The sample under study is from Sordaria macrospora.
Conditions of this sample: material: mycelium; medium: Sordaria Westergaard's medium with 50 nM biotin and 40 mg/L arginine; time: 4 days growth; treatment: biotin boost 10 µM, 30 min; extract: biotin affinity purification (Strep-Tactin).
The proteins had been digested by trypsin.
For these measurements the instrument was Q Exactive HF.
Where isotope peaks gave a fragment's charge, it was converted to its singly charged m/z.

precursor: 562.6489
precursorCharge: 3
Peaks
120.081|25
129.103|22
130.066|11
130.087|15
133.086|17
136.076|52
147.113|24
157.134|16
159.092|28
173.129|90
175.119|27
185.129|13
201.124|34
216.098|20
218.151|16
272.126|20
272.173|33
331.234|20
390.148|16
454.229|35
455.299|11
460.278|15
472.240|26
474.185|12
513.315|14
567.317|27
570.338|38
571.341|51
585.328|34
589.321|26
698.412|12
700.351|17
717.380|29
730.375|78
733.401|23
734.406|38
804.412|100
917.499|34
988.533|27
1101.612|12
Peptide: TVEAAILALSQEELAK 0.99
PTMs: none
Chemical formula: C74H128N18O26
Precursor error: +0.1 ppm
Share of listed intensity explained: 63%
Backbone bonds with an ion: 12 of 15
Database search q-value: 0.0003
From protein: glycine--tRNA ligase (SMACR_08842, A0A8S8ZGD1)
Precursor neutral mass: 1684.925 Da
Assigned peaks: 147.113 y1, 218.151 y2, 331.234 y3, 460.278 y4, 589.321 y5, 717.380 y6, 804.412 y7, 917.499 y8, 988.533 y9, 1101.612 y10, 201.124 b2, 472.240 b5, 585.328 b6, 698.412 b7, 129.103 y1-H2O, 130.087 y1-NH3, 700.351 y6-NH3, 734.406 y14-H2O^2, 454.229 b5-H2O, 567.317 b6-H2O, 173.129 a2, 157.134 AI-CO internal, 185.129 AI internal, 216.098 SQ internal, 272.126 EAA internal, 474.185 SQEE internal